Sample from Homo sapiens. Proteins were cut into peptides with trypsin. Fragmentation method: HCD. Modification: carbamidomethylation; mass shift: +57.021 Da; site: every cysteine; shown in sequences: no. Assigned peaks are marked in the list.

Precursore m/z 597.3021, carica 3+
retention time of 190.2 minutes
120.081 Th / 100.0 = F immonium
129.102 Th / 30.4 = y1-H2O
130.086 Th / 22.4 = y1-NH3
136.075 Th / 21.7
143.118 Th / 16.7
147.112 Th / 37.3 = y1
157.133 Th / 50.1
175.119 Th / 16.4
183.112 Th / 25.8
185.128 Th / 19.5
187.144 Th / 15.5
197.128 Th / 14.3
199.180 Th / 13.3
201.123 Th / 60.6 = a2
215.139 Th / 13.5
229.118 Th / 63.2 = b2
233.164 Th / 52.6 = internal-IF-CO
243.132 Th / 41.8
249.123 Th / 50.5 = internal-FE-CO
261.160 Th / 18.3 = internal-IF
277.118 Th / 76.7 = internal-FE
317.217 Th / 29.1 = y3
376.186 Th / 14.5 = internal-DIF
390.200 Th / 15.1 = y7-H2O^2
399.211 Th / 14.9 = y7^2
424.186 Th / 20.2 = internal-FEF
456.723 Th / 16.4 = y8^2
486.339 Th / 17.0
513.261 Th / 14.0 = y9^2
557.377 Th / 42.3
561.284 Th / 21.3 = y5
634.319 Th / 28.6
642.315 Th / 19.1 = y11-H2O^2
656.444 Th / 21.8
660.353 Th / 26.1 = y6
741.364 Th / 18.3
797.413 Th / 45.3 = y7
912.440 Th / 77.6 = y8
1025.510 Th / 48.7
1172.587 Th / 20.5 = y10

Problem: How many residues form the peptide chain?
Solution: Length: 15 residues.

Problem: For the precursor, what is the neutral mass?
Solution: Neutral mass: 1788.884 Da; formula: (m/z − 1.00728) × 3.

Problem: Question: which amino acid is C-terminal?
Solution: Lysine [K].

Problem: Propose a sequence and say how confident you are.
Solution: LDIFEFLN(deam)HVEDGLK
Match probability: 99%